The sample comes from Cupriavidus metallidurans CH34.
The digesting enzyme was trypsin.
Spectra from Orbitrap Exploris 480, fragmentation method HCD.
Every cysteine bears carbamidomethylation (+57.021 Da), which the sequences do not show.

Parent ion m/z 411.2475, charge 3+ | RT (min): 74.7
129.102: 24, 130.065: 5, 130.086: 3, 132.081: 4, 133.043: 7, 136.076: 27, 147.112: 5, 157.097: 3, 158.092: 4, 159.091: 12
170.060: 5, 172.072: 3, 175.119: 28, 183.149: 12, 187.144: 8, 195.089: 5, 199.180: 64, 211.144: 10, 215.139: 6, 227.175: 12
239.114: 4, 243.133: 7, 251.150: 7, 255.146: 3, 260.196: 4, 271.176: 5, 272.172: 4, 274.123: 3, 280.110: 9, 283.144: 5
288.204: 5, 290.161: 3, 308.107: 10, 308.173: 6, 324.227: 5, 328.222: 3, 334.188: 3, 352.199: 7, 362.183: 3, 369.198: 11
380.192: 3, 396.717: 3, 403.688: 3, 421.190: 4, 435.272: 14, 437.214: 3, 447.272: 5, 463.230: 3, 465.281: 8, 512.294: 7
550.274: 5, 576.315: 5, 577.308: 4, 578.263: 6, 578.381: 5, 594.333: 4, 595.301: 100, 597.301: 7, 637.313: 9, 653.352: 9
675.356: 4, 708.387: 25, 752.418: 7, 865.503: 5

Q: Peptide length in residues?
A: Number of residues: 12.

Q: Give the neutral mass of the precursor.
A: 1230.721 Da, found by subtracting 1.00728 from the m/z and multiplying the difference by 3.

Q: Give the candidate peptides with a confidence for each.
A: GVPLLVGNIGHR
Chance of being right: 99%
Other possibilities: none

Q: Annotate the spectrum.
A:
- 129.102: a2
- 157.097: b2
- 158.092: y1-NH3
- 175.119: y1
- 369.198: y3
- 653.352: y6
- 752.418: y7
- 865.503: y8